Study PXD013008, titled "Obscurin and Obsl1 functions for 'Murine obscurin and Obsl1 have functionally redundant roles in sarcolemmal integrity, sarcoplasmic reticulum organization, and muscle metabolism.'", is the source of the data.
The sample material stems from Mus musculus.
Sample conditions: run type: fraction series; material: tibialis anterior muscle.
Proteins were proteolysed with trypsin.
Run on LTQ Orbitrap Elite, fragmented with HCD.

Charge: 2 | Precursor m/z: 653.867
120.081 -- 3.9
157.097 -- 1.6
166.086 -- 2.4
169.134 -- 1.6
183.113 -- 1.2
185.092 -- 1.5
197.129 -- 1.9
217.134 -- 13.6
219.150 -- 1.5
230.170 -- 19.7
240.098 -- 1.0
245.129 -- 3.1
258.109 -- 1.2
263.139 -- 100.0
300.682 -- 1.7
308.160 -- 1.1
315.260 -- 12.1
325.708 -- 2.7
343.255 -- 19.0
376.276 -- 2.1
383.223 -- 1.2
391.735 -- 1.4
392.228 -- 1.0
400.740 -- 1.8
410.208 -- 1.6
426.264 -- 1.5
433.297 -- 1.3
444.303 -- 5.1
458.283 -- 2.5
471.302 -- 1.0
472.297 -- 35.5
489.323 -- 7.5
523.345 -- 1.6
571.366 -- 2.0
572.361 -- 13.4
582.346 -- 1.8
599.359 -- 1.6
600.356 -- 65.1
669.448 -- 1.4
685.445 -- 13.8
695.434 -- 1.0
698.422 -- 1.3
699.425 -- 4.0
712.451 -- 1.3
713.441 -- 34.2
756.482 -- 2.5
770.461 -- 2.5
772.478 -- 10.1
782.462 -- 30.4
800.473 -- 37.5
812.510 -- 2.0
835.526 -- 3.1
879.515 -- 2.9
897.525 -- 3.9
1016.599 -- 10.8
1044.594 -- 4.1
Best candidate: [TMT6plex]-IEQLSPFPF - 0.80; alternatively [TMT6plex]-LEQISPFPF - 0.20
I/L variants: identical fragment masses.
Neutral mass: 1305.719 Da
Identified fragments for the leading candidate: immonium F 120.08, int. SP-CO 157.10, y_1 166.09, int. SP 185.09, tag ion 230.17, int. EQ-H2O 240.10, y_2-H2O 245.13, int. EQ 258.11, y_2 263.14, a_1 315.26, b_1 343.26, y_3 410.21, a_2 444.30, b_2 472.30, a_3 572.36, b_3-H2O 582.35, b_3 600.36, a_4 685.45, b_4-H2O 695.43, b_4 713.44, a_5 772.48, b_5-H2O 782.46, b_5 800.47, b_6-H2O 879.52, b_6 897.53, a_7 1016.60, b_7 1044.59